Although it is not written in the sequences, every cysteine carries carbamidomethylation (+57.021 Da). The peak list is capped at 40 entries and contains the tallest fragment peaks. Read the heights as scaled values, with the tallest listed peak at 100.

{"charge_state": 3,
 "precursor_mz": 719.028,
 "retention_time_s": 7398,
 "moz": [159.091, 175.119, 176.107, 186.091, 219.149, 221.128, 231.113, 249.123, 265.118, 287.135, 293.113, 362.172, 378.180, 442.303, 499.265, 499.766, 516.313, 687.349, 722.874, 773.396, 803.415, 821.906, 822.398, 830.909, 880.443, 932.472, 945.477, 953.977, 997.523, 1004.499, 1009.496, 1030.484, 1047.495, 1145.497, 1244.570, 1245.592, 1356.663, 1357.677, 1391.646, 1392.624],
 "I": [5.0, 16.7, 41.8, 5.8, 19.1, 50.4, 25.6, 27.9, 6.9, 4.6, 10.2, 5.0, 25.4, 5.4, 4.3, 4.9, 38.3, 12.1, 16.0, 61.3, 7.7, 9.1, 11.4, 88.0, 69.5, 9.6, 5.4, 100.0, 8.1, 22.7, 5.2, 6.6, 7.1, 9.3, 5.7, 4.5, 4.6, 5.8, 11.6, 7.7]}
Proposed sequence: FTFVDTAGLRDEATDLVER
Match probability: 99%
Modified residues: none
Monoisotopic mass: 2154.0593 Da
Explained intensity: 78%
Backbone bonds with an ion: 11 of 18
Protein: tRNA modification GTPase MnmE (mnmE, Q6MGL5)
Stretches of unproven order: G8-R10, E12-D15, L16-E18
Assignments: {"y1": 175.119, "a2": 221.128, "b2-H2O": 231.113, "b2": 249.123, "y2-NH3": 287.135, "FVD internal": 362.172, "b3-H2O": 378.180, "y4": 516.313, "y12^2": 687.349, "y13^2": 722.874, "y14^2": 773.396, "y15-H2O^2": 821.906, "y15-NH3^2": 822.398, "y15^2": 830.909, "y16^2": 880.443, "y8": 932.472, "y17^2": 953.977, "y18^2": 1004.499, "y9": 1047.495, "y12-NH3": 1356.663, "y12-NH3 iso1": 1357.677}

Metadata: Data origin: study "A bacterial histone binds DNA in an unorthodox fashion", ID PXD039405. Sample details: organism: Bdellovibrio bacteriovorus; material: cells; extract: whole cell extract; method: Q Exactive, HCD, 120 min gradient. The digesting enzyme was trypsin. The fragmentation method was HCD.